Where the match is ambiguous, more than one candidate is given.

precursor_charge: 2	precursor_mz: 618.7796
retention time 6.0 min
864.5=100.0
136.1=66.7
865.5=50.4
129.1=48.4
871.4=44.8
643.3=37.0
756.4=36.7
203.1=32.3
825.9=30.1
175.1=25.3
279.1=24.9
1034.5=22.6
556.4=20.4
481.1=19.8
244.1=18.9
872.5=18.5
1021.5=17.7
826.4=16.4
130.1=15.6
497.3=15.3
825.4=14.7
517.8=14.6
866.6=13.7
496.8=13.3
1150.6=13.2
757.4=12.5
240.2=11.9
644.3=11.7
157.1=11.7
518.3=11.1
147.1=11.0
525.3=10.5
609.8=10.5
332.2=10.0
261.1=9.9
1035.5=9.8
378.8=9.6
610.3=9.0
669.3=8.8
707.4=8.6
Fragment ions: 147.1 y1, 261.1 y2, 332.2 y3, 556.4 y5, 643.3 y6, 756.4 y7, 378.8 y7^2, 871.4 y8, 1034.5 y9, 517.8 y9^2, 203.1 b2, 481.1 b4, 129.1 y1-H2O, 244.1 y2-NH3, 175.1 a2, 609.8 precursor-H2O^2, 136.1 imm Y, 644.3 y6 isotope, 757.4 y7 isotope, 872.5 y8 isotope, 1035.5 y9 isotope
Ranked matches:
#1 SDYDLSSHANK (high)
Molecular formula: C51H77N15O21
Monoisotopic mass: 1235.5418 Da
Precursor error: +2.3 ppm
Share of listed intensity explained: 55%
Precursor neutral mass: 1235.545 Da
Residues whose order the peaks leave open: S1-D2, S7-H8

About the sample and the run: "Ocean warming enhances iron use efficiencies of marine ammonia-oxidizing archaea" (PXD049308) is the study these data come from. The sample material stems from Nitrosopumilus maritimus SCM1. Conditions of this sample: strain: SCM1; material: whole cells; medium: trace metal clean medium with 1 mM ammonia. The proteins underwent trypsin digestion. Data acquired on Orbitrap Fusion. Fragment tolerance: 0.5 m/z.